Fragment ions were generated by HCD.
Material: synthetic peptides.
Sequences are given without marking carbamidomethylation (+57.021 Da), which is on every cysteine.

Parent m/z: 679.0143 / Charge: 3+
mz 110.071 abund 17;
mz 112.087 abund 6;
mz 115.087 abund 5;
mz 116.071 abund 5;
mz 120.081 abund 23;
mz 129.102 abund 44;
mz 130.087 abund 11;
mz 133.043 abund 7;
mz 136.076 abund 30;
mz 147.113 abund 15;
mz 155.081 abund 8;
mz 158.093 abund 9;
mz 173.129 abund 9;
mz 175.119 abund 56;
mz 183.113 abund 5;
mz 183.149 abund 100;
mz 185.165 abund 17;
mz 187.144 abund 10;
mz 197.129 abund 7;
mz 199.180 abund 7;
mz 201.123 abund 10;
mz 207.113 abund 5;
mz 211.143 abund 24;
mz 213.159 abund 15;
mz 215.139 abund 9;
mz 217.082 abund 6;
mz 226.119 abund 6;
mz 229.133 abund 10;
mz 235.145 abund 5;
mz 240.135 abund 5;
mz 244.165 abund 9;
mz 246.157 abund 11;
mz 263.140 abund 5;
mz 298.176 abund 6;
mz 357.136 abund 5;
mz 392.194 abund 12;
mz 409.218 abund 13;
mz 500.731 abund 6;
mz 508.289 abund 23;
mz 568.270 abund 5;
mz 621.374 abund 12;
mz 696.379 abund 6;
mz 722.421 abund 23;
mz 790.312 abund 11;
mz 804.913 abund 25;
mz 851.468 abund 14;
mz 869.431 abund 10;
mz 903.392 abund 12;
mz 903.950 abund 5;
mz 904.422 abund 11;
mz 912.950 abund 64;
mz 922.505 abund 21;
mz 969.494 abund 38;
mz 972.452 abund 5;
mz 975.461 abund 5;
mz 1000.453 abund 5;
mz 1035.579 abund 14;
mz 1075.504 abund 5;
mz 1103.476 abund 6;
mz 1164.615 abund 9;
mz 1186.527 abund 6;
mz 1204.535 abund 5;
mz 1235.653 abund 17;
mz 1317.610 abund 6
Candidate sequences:
  PLSEGCRAELAETIVYAR (confidence 0.99)
Modified residues: only the fixed ones
Mass error: +0.3 ppm
Explained intensity: 74%
Backbone bonds with an ion: 16 of 17
Neutral mass: 2034.021 Da
Ion assignments: 175.12 y1; 246.16 y2; 409.22 y3; 508.29 y4; 621.37 y5; 722.42 y6; 851.47 y7; 922.51 y8; 1035.58 y9; 1164.62 y10; 1235.65 y11; 696.38 y12²⁺; 804.91 y14²⁺; 869.43 y15²⁺; 912.95 y16²⁺; 969.49 y17²⁺; 211.14 b2; 298.18 b3; 1000.45 b9; 500.73 b9²⁺; 158.09 y1-NH3; 229.13 y2-NH3; 392.19 y3-NH3; 903.95 y16-H2O²⁺; 183.15 a2; 972.45 a9; 173.13 internal-LS-CO; 183.11 internal-LS-H2O; 185.17 internal-IV-CO; 187.14 internal-TI-CO; 197.13 internal-TI-H2O; 201.12 internal-LS; 213.16 internal-IV; 215.14 internal-TI; 217.08 internal-SE; 235.15 internal-VY-CO; 263.14 internal-VY; 112.09 imm R-NH3; 133.04 imm C(cam); 136.08 imm Y